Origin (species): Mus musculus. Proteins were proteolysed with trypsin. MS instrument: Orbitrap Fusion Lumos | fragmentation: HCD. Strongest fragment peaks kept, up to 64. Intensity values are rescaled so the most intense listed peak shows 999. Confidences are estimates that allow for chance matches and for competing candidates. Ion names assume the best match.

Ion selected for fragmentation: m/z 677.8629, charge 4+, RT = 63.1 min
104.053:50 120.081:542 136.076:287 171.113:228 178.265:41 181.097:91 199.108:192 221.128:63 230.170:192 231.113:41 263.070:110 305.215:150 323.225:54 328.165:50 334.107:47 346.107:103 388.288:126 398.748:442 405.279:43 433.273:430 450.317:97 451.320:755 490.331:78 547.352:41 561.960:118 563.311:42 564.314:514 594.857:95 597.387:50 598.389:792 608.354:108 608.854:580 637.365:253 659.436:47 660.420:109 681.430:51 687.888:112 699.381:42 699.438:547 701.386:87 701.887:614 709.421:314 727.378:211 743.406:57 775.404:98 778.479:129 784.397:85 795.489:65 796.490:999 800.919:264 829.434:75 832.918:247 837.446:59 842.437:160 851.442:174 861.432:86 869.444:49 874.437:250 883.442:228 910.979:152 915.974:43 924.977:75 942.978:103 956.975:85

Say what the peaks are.
| m/z | ion |
|---|---|
| 104.053 | immonium M |
| 120.081 | immonium F |
| 136.076 | immonium Y |
| 171.113 | internal PT-CO |
| 181.097 | internal PT-H2O |
| 199.108 | internal PT |
| 263.070 | internal M[Oxidation]D |
| 305.215 | intact tag |
| 334.107 | internal GEM[Oxidation] |
| 398.748 | y4++ |
| 405.279 | a1 |
| 433.273 | b1 |
| 451.320 | y1 |
| 490.331 | internal GK[TMTpro] |
| 547.352 | internal GK[TMTpro]G |
| 564.314 | b2 |
| 598.389 | y2 |
| 608.854 | b5++ |
| 637.365 | b6++ |
| 681.430 | y3-H2O |
| 699.381 | a3 |
| 699.438 | y3 |
| 701.887 | b7++ |
| 727.378 | b3 |
| 775.404 | b8++ |
| 778.479 | y4-H2O |
| 784.397 | b4 |
| 796.490 | y4 |
| 832.918 | b9++ |
| 874.437 | b10-H2O++ |
| 883.442 | b10++ |
| 956.975 | b11++ |

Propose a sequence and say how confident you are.
[TMTpro]-QMYGK[TMTpro]GEM[Oxidation]DTFPTFK[TMTpro] (very strong, 99%)

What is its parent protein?
ATP synthase peripheral stalk subunit F6, mitochondrial (Atp5pf, P97450), residues 80 to 94.

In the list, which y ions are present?
y1, y2, y3 and y4.

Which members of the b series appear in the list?
b1, b2, b3, b4, b5, b6, b7, b8, b9, b10 and b11.